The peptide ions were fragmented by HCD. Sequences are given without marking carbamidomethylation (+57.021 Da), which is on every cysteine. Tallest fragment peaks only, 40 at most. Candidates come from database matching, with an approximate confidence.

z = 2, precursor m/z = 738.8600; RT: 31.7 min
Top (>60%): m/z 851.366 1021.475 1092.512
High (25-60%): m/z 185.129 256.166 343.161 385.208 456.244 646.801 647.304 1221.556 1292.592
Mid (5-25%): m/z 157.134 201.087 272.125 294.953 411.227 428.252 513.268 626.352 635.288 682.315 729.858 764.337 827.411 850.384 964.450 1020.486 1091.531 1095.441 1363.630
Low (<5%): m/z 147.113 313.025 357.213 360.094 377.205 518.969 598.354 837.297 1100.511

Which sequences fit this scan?
IAAEAGLSEEETQ(+0.98)K (99%)

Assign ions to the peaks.
y1 (147.113) | a2 (157.134) | b2 (185.129) | internal AE (201.087) | b3 (256.166) | internal AAE (272.125) | internal AAEA (343.161) | a4 (357.213) | y3 (377.205) | b4 (385.208) | a5 (428.252) | b5 (456.244) | b6 (513.268) | a7 (598.354) | b7 (626.352) | y5 (635.288) | y12^2 (646.801) | y12^2 iso1 (647.304) | y13^2 (682.315) | p-H2O^2 (729.858) | y6 (764.337) | y7 (851.366) | y8 (964.450) | y9 (1021.475) | y10 (1092.512) | b11 (1100.511) | y11 (1221.556) | y12 (1292.592) | y13 (1363.630)

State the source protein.
Homeodomain-only protein (HOPX, Q9BPY8), residues 36 to 49.

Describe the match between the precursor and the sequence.
The deviation from the calculated m/z of 738.8568 is +4.3 ppm.

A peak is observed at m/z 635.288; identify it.
Ion y5 is the peak at m/z 635.288: the last 5 residues (EETQK), charge 1+.